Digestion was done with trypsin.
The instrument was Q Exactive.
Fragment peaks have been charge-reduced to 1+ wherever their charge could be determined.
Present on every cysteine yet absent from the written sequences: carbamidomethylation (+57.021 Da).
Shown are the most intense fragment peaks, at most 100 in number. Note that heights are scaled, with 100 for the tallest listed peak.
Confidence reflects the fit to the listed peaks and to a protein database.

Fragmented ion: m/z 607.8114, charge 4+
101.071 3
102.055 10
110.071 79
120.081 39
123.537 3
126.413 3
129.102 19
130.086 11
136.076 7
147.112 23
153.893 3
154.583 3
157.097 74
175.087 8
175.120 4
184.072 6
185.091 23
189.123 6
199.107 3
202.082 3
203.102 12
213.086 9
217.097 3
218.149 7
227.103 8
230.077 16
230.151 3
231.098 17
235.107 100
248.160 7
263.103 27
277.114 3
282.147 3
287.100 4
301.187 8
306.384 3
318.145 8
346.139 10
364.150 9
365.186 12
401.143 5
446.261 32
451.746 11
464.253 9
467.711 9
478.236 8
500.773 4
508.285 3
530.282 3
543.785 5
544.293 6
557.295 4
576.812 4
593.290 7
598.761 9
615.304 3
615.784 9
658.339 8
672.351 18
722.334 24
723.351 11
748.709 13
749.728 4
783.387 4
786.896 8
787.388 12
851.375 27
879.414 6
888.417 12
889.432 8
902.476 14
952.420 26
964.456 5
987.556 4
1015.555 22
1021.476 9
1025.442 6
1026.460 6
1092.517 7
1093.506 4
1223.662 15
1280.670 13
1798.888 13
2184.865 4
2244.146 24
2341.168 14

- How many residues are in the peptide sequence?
  22 amino acid residues.

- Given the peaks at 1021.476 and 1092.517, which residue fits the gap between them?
  They sit 71.041 apart, and that matches alanine (A) (residue mass 71.037).

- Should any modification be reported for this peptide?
  None to report.

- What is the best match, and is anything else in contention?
  SPPHRPETLAIHAGYEPEPTTK - confident

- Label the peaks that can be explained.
  102.055  immonium E
110.071  immonium H
129.102  y1-18
130.086  y1-17
136.076  immonium Y
147.112  y1
157.097  a2
185.091  b2
230.151  y2-18
248.160  y2
282.147  b3
446.261  y4
543.785  b10(2+)
557.295  b5-18
615.304  y11(2+)
672.351  b6
748.709  y20(3+)
783.387  b7-18
964.456  y8
1021.476  y9
1092.517  y10
2244.146  y20
2341.168  y21